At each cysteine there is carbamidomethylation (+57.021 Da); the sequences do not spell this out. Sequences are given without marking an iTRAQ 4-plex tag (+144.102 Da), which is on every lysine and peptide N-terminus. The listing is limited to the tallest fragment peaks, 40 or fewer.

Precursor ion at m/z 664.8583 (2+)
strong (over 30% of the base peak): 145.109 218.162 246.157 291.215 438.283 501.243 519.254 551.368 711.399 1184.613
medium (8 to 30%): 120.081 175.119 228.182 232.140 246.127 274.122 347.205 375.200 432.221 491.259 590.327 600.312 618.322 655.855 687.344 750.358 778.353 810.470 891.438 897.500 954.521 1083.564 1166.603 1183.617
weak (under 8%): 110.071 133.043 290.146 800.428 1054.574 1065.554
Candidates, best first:
  TEGSVCLFK (confidence 0.99)
Chemical formula: C53[13C]6H97N13[15N]2O17S
Calculated mass: 1327.7050 Da
Precursor error: -2.2 ppm
Cleavages seen: 8 of 8
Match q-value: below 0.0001
Order not fixed by the main ion series: none
Fragment assignments:
y1	291.215
y2	438.283
y4	711.399
intact tag	145.109
b4	519.254
a1	218.162
b4-H2O	501.243
y3	551.368
b1	246.157
b6	778.353
y7	954.521
b5	618.322
b5-H2O	600.312
y8	1083.564
y5	810.470
b2	375.200
b3	432.221
a6	750.358
a4	491.259
b7	891.438
imm(F)	120.081
y6	897.500
a2	347.205
a5	590.327
precursor-H2O²⁺	655.855
internal CL-CO	246.127
internal CL	274.122
imm(C(cam))	133.043
y8-H2O	1065.554

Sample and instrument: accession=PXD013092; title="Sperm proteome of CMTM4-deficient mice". The origin of the sample is Mus musculus. Sample conditions: material: sperm; itraq mix: Cmtm4 knockout and wild type. The peptides come from proteins digested with trypsin. Recorded on Q Exactive.